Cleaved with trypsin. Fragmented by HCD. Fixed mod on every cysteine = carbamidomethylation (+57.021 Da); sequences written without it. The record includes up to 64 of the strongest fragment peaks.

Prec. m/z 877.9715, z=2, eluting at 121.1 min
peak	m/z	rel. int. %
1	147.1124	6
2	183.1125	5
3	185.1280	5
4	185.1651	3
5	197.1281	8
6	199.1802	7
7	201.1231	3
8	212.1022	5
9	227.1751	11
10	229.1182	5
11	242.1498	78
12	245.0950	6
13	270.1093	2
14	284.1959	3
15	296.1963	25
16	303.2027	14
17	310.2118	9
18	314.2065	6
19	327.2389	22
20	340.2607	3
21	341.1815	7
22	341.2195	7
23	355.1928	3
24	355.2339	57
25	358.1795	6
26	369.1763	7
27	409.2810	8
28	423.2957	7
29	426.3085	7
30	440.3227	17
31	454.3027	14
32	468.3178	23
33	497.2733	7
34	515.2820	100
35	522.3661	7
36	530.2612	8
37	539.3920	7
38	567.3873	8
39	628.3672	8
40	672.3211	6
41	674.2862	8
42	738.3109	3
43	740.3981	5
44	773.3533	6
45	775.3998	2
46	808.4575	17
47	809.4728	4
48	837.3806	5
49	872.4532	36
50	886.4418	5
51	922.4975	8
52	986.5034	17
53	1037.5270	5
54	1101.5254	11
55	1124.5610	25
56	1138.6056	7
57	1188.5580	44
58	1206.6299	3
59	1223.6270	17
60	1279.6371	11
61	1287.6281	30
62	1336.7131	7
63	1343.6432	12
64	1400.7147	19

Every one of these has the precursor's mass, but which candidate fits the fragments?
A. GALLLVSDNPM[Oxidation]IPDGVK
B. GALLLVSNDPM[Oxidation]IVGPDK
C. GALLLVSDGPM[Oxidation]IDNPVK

Answer: A (GALLLVSDNPM[Oxidation]IPDGVK).

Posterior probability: 99%
Peak identities:
  147.11 y1
  185.13 internal AL
  199.18 internal LL-CO
  212.10 internal NP
  227.18 internal LL
  242.15 b3
  245.10 internal PM[Oxidation]
  270.11 internal PDG
  303.20 y3
  327.24 a4
  340.26 internal LLL
  355.23 b4
  358.18 internal PM[Oxidation]I
  369.18 internal PDGV
  440.32 a5
  468.32 b5
  497.27 y5-H2O
  515.28 y5
  539.39 a6
  567.39 b6
  628.37 y6
  775.40 y7
  808.46 y8-CH4SO
  872.45 y8
  922.50 y9-CH4SO
  986.50 y9
  1037.53 y10-CH4SO
  1101.53 y10
  1124.56 y11-CH4SO
  1188.56 y11
  1223.63 b12-NH3
  1287.63 y12
  1336.71 y13-CH4SO
  1400.71 y13